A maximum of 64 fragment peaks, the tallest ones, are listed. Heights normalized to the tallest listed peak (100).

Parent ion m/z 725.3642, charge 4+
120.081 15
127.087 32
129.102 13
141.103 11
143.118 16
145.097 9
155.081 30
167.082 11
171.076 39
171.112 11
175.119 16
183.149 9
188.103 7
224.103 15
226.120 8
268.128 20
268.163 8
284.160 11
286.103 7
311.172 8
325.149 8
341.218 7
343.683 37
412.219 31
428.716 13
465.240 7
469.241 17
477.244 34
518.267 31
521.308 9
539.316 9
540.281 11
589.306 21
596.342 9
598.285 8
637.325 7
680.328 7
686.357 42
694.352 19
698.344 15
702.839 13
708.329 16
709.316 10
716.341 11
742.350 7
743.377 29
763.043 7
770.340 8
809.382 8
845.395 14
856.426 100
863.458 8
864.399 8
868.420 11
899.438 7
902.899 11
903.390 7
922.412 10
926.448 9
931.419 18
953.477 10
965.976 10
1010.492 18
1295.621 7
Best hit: GLTGPIGPP(ox)GP(ox)AGANGEKGEVGPP(ox)GPAGSAGAR
Confidence: speculative
Other candidates: GLTGPIGP(ox)P(ox)GPAGANGEKGEVGPP(ox)GPAGSAGAR (speculative)
Localization is not certain.
Measured neutral mass: 2897.428 Da
Marked peaks (top candidate): 127.087: internal GP-CO, 143.118: a2, 155.081: internal GP, 171.076: internal P(ox)G, 171.112: b2, 175.119: y1, 226.120: internal GPA, 268.128: internal GPP(ox), 268.163: internal GPI, 311.172: b4-H2O, 325.149: internal GPP(ox)G, 343.683: y8++, 428.716: y10++, 477.244: y11++, 518.267: y6, 521.308: b6-H2O, 539.316: b6, 589.306: y7, 596.342: b7, 686.357: y8, 698.344: y24+++, 743.377: y9, 856.426: y10, 863.458: b10, 926.448: y21++, 953.477: y11, 1010.492: y12, 1295.621: y15

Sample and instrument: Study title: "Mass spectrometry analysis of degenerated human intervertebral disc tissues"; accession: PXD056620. organism=Homo sapiens. Conditions of this sample: material: intervertebral disc; clinical group: degenerative disc disease. For digestion, trypsin was used. Fragmentation by HCD; spectra measured on Q Exactive HF.